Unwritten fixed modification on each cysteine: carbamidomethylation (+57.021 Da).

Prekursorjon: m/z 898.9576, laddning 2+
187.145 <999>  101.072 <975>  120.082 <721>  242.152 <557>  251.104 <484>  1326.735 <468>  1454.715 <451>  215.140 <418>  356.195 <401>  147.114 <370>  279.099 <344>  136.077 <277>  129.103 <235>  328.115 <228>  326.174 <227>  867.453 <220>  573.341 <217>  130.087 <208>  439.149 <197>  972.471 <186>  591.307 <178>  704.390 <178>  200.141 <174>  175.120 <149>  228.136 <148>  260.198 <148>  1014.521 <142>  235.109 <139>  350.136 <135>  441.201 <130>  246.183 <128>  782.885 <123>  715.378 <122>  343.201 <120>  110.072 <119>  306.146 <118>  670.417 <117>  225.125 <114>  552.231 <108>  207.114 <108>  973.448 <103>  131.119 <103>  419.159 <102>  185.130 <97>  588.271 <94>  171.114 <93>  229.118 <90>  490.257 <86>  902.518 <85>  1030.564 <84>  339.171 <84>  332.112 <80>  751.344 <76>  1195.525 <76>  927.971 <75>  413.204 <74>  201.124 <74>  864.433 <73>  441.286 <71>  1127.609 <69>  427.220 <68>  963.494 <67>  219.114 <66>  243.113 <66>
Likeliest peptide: TLQPDDLFYLTDDIK
Reliability: 0.99
Could also be: -
Modifications: none; Elemental formula: C82H125N17O28; Error: +7.0 ppm; Intensity explained: 52%; Bonds covered: 10 of 14; Source protein: ATP-binding cassette transporter (YOR1, A0A1D8PIM2); Protein's organism: Candida albicans; Precursor neutral mass: 1795.901 Da; Residues the ladder does not order: T1-L2, P4-D6
Matched peaks: 147.114 = y1, 260.198 = y2, 490.257 = y4, 591.307 = y5, 704.390 = y6, 867.453 = y7, 1014.521 = y8, 1127.609 = y9, 1454.715 = y12, 215.140 = b2, 343.201 = b3, 129.103 = y1-H2O, 130.087 = y1-NH3, 782.885 = y13-H2O^2, 326.174 = b3-NH3, 187.145 = a2, 328.115 = int PDD, 332.112 = int TDD, 441.201 = int PDDL, 588.271 = int PDDLF, 101.072 = immonium Q, 120.082 = immonium F, 136.077 = immonium Y

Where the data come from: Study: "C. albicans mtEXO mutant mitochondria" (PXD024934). Sampled organism(s): Candida albicans. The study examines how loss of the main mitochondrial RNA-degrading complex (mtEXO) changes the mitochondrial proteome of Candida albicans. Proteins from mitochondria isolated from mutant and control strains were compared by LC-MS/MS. Protein digestion was performed with trypsin. Peptides were fragmented with HCD and the spectra were recorded on LTQ Orbitrap Elite.